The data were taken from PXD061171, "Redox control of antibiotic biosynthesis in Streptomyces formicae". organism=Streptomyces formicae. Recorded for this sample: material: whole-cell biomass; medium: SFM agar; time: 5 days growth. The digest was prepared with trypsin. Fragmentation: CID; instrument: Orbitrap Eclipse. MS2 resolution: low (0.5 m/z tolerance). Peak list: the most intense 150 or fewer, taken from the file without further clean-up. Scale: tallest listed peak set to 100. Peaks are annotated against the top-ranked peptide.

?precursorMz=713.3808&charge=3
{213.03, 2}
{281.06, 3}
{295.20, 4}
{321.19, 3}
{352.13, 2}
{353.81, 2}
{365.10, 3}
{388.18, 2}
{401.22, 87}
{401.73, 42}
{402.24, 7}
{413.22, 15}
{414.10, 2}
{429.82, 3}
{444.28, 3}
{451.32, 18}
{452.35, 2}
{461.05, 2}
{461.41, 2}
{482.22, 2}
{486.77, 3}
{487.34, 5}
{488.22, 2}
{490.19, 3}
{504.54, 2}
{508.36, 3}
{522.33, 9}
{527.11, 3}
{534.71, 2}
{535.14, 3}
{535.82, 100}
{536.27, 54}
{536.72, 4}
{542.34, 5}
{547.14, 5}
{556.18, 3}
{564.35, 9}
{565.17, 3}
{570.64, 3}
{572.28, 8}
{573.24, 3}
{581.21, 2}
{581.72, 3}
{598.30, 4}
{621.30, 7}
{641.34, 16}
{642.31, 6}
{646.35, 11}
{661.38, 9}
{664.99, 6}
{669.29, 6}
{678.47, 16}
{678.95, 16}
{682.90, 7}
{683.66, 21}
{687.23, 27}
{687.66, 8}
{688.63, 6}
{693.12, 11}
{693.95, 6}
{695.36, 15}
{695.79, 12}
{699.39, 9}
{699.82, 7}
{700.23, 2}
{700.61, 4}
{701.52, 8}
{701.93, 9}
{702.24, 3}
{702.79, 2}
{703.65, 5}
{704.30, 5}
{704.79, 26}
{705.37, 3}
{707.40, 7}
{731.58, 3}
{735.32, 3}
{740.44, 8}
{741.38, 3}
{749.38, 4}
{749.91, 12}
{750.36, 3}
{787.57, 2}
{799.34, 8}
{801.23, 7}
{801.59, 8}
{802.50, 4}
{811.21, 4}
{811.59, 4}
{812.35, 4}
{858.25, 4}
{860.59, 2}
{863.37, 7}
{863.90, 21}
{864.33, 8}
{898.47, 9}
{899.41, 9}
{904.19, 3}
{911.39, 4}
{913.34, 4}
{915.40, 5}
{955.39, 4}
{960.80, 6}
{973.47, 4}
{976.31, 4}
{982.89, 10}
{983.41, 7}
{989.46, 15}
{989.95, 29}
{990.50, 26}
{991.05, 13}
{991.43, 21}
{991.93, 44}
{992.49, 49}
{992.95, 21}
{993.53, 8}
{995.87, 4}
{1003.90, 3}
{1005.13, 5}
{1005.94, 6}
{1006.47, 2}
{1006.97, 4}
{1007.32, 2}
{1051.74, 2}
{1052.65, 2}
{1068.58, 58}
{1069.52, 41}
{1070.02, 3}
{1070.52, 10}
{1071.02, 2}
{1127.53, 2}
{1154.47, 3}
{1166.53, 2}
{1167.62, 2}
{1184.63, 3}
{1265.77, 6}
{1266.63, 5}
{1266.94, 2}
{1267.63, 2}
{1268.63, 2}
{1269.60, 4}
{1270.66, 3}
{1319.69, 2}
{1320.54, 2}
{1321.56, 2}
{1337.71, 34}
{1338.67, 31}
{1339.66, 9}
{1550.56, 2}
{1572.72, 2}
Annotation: b7 2+ at 535.82 | b4 2+ at 401.22 | y10 at 1068.58 | y10 isotope at 1069.52 | y13 at 1337.71 | y13 isotope at 1338.67 | b14 2+ at 863.90 | y5 at 641.34 | y3 at 413.22 | b16 2+ at 982.89 | b8 2+ at 564.35 | y8 at 898.47 | b13 2+ at 799.34 | y6 at 740.44 | b4 at 801.59 | y5 isotope at 642.31 | y4 at 542.34 | b4 isotope at 802.50 | b6 at 955.39 | y7 at 811.59 | y6 isotope at 741.38 | y3 isotope at 414.10 | b1 at 461.41 | b8 at 1127.53
Top candidate: [+304.2071]-RQPDGPDGLSAVVEHTR
ID confidence: confident, 99%
Monoisotopic mass: 2137.1201 Da
Cleavages seen: 12 of 16
Taxon: Streptomyces formicae
Order not fixed by the main ion series: Q2-D4, G5-P6, H15-T16